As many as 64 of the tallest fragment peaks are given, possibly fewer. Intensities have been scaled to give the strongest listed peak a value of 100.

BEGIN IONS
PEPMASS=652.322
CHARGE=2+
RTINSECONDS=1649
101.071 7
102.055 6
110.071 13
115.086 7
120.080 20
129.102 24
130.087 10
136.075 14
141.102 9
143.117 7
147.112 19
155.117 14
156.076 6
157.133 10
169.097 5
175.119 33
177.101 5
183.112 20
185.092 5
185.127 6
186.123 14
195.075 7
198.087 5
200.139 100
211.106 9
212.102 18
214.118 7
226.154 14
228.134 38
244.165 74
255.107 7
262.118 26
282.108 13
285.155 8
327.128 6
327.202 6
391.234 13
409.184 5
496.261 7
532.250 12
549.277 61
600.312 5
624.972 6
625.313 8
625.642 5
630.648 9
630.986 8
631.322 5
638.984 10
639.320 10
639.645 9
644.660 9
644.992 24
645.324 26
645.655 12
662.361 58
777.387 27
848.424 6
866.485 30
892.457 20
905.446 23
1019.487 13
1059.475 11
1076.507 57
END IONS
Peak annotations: 175.119 = y1, 549.277 = y4, 662.361 = y5, 777.387 = y6, 848.424 = y7, 905.446 = y8, 1019.487 = y9, 1076.507 = y10, 228.134 = b2, 285.155 = b3, 532.250 = y4-NH3, 1059.475 = y10-NH3, 211.106 = b2-NH3, 200.139 = a2, 212.102 = int(PN), 136.075 = immonium Y
Ranked matches:
1) NLGNGADLPNYR (99%)
Calculated mass: 1302.6317 Da
Protein match: Nuclear migration protein nudC (NUDC, Q9Y266)
Location: 162-173
Measured neutral mass: 1302.629 Da
Stretches of unproven order: N1-L2, P9-Y11

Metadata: Sample species: Homo sapiens. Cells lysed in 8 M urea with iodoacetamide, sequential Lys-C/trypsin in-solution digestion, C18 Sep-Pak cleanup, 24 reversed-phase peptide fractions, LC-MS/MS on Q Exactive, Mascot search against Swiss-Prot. Experimental condition: run type: fraction series; strain: HCCLM3; material: cells; health: hepatocellular carcinoma; method: Q Exactive, data-dependent LC-MS/MS. Ions fragmented via HCD.